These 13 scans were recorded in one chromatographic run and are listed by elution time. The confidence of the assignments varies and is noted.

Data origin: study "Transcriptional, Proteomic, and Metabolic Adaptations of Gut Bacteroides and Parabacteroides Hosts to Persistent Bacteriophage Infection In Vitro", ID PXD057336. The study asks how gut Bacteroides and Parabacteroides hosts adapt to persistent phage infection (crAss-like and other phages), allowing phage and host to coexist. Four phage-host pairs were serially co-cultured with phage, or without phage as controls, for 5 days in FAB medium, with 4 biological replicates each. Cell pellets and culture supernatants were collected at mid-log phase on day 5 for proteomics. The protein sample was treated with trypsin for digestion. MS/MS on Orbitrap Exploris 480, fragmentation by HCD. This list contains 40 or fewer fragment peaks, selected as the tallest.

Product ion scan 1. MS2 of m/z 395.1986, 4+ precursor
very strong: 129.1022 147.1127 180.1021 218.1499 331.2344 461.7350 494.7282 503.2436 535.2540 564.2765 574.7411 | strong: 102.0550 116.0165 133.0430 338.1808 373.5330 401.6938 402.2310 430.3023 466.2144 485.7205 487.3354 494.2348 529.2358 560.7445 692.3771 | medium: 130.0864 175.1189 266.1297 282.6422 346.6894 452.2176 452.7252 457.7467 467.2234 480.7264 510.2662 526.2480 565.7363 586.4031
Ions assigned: y1 = 147.11; y2 = 218.15; y3 = 331.23; y4 = 430.30; b7 2+ = 401.69; b8 2+ = 466.21; b9 2+ = 494.73; b10 2+ = 574.74; y1-H2O = 129.10; y1-NH3 = 130.09; b9-H2O 2+ = 485.72; b10-H2O 2+ = 565.74; E immonium = 102.06; C(cam) immonium = 133.04
Top hit: RSERDASEGC(cam)VLAK [45%]; alternatively RSDREASEGC(cam)VLAK [45%]

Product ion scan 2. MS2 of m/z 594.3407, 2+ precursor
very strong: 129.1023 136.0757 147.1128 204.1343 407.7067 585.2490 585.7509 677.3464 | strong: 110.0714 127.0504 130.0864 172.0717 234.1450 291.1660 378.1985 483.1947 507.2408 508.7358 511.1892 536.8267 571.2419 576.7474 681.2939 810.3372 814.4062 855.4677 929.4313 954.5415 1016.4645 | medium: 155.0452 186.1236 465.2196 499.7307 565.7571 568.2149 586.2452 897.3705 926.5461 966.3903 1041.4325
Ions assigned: y1 = 147.11; y2 = 234.15; y10 2+ = 536.83; b8 = 855.47; b9 = 954.54; y1-H2O = 129.10; y1-NH3 = 130.09; a9 = 926.55
Top hit: DRTVIVNGVSK [90%]
Matched intensity: 24% | Backbone bonds with an ion: 4 of 10 | Residues the ladder does not order: R2-G8

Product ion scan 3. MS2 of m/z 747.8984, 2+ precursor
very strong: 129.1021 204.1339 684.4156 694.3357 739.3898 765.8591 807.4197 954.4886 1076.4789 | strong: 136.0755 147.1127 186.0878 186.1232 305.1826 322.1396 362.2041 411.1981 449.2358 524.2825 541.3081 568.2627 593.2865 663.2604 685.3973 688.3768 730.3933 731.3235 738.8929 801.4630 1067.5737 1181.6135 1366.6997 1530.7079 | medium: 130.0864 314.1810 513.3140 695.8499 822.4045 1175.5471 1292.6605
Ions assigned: y1 = 147.11; y2 = 204.13; y3 = 305.18; y4 = 362.20; y5 = 449.24; y7 = 593.29; y8 = 694.34; y9 = 807.42; y10 = 954.49; y11 = 1067.57; y12 = 1181.61; y14 = 1366.70; b2 = 186.12; b3 = 314.18; b5 = 541.31; b6 = 688.38; b7 = 801.46; y1-H2O = 129.10; y1-NH3 = 130.09; b4-NH3 = 411.20; b5-NH3 = 524.28; a5 = 513.31; precursor-H2O 2+ = 738.89; precursor-NH3 2+ = 739.39; int GQ = 186.09
Top hit: KGQNLFITGSSGTGK [95%]
Matched intensity: 65% | Backbone bonds with an ion: 13 of 14 | Residues the ladder does not order: G9-S10

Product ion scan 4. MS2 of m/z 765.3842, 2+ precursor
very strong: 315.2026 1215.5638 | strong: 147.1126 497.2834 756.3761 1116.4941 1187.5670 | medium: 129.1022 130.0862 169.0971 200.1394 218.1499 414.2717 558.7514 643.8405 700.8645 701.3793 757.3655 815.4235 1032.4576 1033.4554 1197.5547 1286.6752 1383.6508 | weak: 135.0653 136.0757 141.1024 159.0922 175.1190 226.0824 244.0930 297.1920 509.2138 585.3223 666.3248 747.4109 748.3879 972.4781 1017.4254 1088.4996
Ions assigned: y1 = 147.11; y2 = 218.15; y3 = 315.20; y4 = 414.27; y11 = 1286.68; y11 2+ = 643.84; y12 2+ = 700.86; b2 = 244.09; b8 = 1017.43; b8 2+ = 509.21; b9 = 1116.49; b9 2+ = 558.75; b10 = 1215.56; b12 = 1383.65; y1-H2O = 129.10; y1-NH3 = 130.09; y2-H2O = 200.14; y3-H2O = 297.19; b2-H2O = 226.08; b10-H2O = 1197.55; a9 = 1088.50; a10 = 1187.57; precursor-H2O 2+ = 756.38; int PA-CO = 141.10; int PA = 169.10
Top hit: ENPEDREFVVPAK [99%]
Matched intensity: 83% | Backbone bonds with an ion: 7 of 12 | Residues the ladder does not order: P3-F8

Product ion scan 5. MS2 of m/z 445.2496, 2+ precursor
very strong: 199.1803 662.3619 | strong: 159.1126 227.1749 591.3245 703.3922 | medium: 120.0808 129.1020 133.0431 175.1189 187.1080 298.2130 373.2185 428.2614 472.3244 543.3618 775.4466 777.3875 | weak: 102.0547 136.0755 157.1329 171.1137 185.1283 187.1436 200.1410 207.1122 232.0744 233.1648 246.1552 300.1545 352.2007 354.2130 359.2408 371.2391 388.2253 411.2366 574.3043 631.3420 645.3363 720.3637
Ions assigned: y1 = 175.12; y2 = 246.16; y3 = 359.24; y4 = 472.32; y5 = 543.36; y6 = 703.39; y6 2+ = 352.20; b2 = 187.11; a2 = 159.11; C(cam) immonium = 133.04
Top hit: SVC(cam)AILAR [99%]
Matched intensity: 24% | Backbone bonds with an ion: 6 of 7 | Residues the ladder does not order: S1-V2
Probably mixed in: IIAYGPVR, 2+, precursor 444.77. Ions: b2 = 227.17; b3 = 298.21; y3 = 371.24; y4 = 428.26; y5 = 591.32; y6 = 662.36; y7 = 775.45

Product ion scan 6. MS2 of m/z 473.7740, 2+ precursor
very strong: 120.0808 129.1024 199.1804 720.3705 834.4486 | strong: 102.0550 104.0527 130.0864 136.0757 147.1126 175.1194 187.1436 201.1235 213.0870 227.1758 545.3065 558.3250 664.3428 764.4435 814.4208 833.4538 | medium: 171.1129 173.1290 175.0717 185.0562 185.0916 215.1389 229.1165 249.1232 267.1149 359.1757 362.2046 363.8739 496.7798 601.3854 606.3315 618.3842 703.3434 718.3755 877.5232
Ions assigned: y1 = 147.11; y3 = 362.20; y5 = 606.33; y6 = 720.37; y7 = 833.45; b2 = 227.18; y1-H2O = 129.10; y1-NH3 = 130.09; y6-NH3 = 703.34; a2 = 199.18; int LNM = 359.18; M immonium = 104.05
Top hit: ILNMLNTK [99%]
Matched intensity: 38% | Backbone bonds with an ion: 5 of 7 | Residues the ladder does not order: M4-L5, N6-T7

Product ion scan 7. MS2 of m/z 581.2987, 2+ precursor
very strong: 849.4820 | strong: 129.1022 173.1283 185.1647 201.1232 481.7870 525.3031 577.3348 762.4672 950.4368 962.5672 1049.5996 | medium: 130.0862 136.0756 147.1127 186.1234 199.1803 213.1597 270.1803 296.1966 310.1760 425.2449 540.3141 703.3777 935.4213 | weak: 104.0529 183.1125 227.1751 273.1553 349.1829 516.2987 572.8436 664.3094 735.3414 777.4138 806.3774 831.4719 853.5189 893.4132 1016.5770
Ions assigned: y3 = 349.18; y5 = 664.31; y6 = 735.34; y7 = 806.38; y8 = 935.42; b2 = 227.18; a2 = 199.18
Top hit: LIEAAWESSR [90%]
Matched intensity: 7% | Backbone bonds with an ion: 5 of 9 | Residues the ladder does not order: W6-E7, S8-R10

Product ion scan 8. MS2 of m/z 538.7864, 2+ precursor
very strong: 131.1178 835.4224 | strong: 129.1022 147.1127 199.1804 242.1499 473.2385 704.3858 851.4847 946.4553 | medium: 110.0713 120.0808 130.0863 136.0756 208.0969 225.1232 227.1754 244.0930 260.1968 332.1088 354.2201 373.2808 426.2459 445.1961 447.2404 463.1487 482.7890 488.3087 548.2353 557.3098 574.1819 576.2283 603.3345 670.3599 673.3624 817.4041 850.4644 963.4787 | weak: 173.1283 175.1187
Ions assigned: y1 = 147.11; y2 = 260.20; y3 = 373.28; y4 = 488.31; y5 = 603.33; y6 = 704.39; y7 = 835.42; y8 = 963.48; b2 = 242.15; y1-H2O = 129.10; y1-NH3 = 130.09; y8-NH3 = 946.46; y8-H2O 2+ = 473.24; b2-NH3 = 225.12; int II-CO = 199.18; int II = 227.18; int TDD = 332.11; int TDDI = 445.20; int MTDD = 463.15
Top hit: LQMTDDIIK [99%]
Matched intensity: 64% | Backbone bonds with an ion: 8 of 8 | Residues the ladder does not order: none

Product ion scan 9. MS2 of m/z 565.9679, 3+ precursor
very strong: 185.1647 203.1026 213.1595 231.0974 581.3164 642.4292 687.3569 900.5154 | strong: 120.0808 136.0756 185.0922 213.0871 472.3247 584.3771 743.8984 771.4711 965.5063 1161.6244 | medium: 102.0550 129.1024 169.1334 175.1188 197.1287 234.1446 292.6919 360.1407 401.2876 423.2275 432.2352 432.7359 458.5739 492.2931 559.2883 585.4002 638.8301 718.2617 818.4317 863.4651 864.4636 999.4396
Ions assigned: y6 = 584.38; y6 2+ = 292.69; b8 = 999.44; y1-H2O = 129.10; E immonium = 102.06; F immonium = 120.08; Y immonium = 136.08
Top hit: KFQESTYDLPVALGK [60%]
Probably mixed in: TEEEGLALIR, 2+, precursor 565.81. Ions: y1 = 175.12; b2 = 231.10; b3 = 360.14; y3 = 401.29; y4 = 472.32; y6 = 642.43; y7 = 771.47; y8 = 900.52

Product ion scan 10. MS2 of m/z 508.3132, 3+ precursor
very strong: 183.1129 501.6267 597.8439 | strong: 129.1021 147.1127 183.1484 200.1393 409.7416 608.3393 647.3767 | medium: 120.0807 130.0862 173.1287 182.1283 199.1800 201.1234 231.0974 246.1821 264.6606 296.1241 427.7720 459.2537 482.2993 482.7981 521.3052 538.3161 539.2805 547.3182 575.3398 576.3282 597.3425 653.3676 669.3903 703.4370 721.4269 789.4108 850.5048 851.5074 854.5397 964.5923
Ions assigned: y1 = 147.11; y8 = 854.54; y8 2+ = 427.77; b5 = 459.25; b7 = 669.39; y1-H2O = 129.10; y1-NH3 = 130.09; b6-NH3 = 539.28
Top hit: SGVKSPLPGVILDIK [60%]

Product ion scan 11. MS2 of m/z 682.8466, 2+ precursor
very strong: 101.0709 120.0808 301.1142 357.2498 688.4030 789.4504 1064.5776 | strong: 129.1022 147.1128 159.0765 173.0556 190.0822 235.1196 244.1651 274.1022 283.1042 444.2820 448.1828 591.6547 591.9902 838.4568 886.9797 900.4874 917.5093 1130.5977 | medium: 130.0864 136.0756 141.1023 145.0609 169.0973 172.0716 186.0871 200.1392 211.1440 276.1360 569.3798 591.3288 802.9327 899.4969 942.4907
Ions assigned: y1 = 147.11; y3 = 357.25; y4 = 444.28; y6 = 688.40; y7 = 789.45; y8 = 917.51; y9 = 1064.58; b2 = 173.06; b3 = 301.11; b4 = 448.18; y1-H2O = 129.10; y1-NH3 = 130.09; y8-H2O = 899.50; y8-NH3 = 900.49; b3-H2O = 283.10; a2 = 145.06; int GQ = 186.09; int PL = 211.14; int QF = 276.14; Q immonium = 101.07; F immonium = 120.08
Top hit: DGQFQTPFSPLK [99%]
Matched intensity: 68% | Backbone bonds with an ion: 8 of 11 | Residues the ladder does not order: D1-G2, P7-F8, P10-L11

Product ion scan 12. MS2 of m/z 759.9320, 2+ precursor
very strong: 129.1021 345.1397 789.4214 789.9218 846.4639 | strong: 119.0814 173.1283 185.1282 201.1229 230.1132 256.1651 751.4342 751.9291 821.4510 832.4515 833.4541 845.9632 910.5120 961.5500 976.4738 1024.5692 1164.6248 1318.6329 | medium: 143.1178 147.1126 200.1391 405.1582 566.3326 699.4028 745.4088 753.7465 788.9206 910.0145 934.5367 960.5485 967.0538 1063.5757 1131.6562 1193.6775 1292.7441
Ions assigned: y1 = 147.11; y7 = 821.45; y8 = 934.54; y9 = 1063.58; y10 = 1164.62; b2 = 185.13; b3 = 256.17; y1-H2O = 129.10
Top hit: IAAVTELYNQIGVK [90%]
Matched intensity: 23% | Backbone bonds with an ion: 7 of 13 | Residues the ladder does not order: I1-A2, Y8-V13
Probably mixed in: TQDIKLPSFDGLKSENIITR, 3+, precursor 759.08. Ions: b2 = 230.11; b3 = 345.14; b6 = 699.40; y7 = 832.45; y8 = 960.55

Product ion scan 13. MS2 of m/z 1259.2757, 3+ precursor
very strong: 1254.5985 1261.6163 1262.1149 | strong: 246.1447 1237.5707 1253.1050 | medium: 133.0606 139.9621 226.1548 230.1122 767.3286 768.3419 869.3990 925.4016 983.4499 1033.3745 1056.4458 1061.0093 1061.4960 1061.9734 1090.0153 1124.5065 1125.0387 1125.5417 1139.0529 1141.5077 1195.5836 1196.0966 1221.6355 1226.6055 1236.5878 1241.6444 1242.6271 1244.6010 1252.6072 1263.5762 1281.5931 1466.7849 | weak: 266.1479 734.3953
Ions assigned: y1 = 133.06; y2 = 246.14; y13 = 1241.64; y15 = 1466.78; y26 2+ = 1261.62; b8 = 869.40; b9 = 983.45; b11 = 1141.51; b12 = 1254.60; y26-H2O 2+ = 1252.61; y26-NH3 2+ = 1253.11; b12-H2O = 1236.59; b12-NH3 = 1237.57; a12 = 1226.61; int PK = 226.15; int PPA = 266.15; y26 2+ isotope = 1262.11
Top hit: IPQDETNANTGIPPAANNSDGTMPKPGEGIGLTDGVIN [60%]